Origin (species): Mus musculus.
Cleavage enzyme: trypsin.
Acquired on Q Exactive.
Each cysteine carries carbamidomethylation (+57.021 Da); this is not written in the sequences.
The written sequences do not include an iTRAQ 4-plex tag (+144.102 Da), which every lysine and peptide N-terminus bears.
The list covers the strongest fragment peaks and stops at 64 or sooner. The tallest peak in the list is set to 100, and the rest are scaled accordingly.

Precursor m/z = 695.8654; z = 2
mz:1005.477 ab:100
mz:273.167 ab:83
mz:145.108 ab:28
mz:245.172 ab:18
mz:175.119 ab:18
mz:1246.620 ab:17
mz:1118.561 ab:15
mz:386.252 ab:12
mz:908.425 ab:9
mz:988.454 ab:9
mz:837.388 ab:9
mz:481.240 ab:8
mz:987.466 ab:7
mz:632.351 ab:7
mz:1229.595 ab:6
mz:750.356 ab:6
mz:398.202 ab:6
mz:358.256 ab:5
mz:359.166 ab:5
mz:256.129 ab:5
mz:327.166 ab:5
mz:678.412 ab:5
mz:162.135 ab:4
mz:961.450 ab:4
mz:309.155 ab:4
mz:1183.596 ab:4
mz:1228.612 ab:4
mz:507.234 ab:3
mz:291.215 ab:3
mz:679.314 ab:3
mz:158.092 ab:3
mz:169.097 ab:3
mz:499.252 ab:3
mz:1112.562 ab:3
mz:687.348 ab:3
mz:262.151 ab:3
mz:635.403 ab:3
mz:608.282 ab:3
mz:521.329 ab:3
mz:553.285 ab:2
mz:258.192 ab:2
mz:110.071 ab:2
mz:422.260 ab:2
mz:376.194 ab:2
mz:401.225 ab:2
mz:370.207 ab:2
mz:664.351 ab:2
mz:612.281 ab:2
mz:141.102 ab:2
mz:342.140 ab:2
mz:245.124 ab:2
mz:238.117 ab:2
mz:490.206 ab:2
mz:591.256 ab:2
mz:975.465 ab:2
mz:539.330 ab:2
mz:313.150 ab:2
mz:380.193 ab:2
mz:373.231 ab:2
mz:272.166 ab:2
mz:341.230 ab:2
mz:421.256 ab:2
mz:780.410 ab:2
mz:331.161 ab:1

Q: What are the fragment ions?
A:
y(10): 1005.477
b(1): 273.167
tag ion: 145.108
a(1): 245.172
y(1): 175.119
y(11): 1118.561
b(2): 386.252
y(9): 908.425
y(10)-NH3: 988.454
y(8): 837.388
y(10)-H2O: 987.466
y(7): 750.356
internal PASAA: 398.202
a(2): 358.256
y(3)-NH3: 359.166
internal PAS: 256.129
internal PASA: 327.166
y(4): 507.234
y(6): 679.314
y(1)-NH3: 158.092
internal PA: 169.097
internal PASAAT: 499.252
b(10)-NH3: 1112.562
parent-NH3^2: 687.348
y(2): 262.151
y(5): 608.282
y(3): 376.194
internal PA-CO: 141.102
y(2)-NH3: 245.124
internal PAS-H2O: 238.117
y(4)-NH3: 490.206
y(5)-NH3: 591.256
y(6)-H2O^2: 331.161

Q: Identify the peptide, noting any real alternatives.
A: QIPASAATMNSR
Estimated confidence: secure, 99%
Not ruled out: none

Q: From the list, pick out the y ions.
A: y1, y2, y3, y4, y5, y6, y7, y8, y9, y10 and y11.

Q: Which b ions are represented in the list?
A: b1 and b2.